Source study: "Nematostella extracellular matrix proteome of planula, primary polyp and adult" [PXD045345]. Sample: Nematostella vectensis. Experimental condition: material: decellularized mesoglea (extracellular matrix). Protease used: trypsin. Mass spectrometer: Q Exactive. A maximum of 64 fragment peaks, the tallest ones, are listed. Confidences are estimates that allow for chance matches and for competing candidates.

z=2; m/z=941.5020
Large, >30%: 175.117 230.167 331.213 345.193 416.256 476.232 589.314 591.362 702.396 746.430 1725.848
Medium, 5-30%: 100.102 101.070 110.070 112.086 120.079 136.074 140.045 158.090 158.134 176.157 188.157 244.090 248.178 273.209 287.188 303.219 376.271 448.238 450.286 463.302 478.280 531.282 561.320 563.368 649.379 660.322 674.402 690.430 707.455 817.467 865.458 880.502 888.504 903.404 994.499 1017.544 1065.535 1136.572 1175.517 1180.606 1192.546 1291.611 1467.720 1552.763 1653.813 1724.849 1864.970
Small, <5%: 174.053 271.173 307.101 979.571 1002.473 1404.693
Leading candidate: [TMT6plex]-DMLLYEAAPWSK[TMT6plex] (90%)
Calculated mass: 1881.0112 Da | Matched intensity: 48% | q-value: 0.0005 | Protein's organism: Nematostella vectensis | Residues whose order the peaks leave open: none
Explained peaks:
* 376.271 = y1
* 463.302 = y2
* 649.379 = y3
* 746.430 = y4
* 817.467 = y5
* 888.504 = y6
* 1017.544 = y7
* 1180.606 = y8
* 345.193 = b1
* 476.232 = b2
* 589.314 = b3
* 702.396 = b4
* 865.458 = b5
* 994.499 = b6
* 1065.535 = b7
* 1136.572 = b8
* 448.238 = a2
* 561.320 = a3
* 674.402 = a4
* 136.074 = immonium Y
* 230.167 = tag ion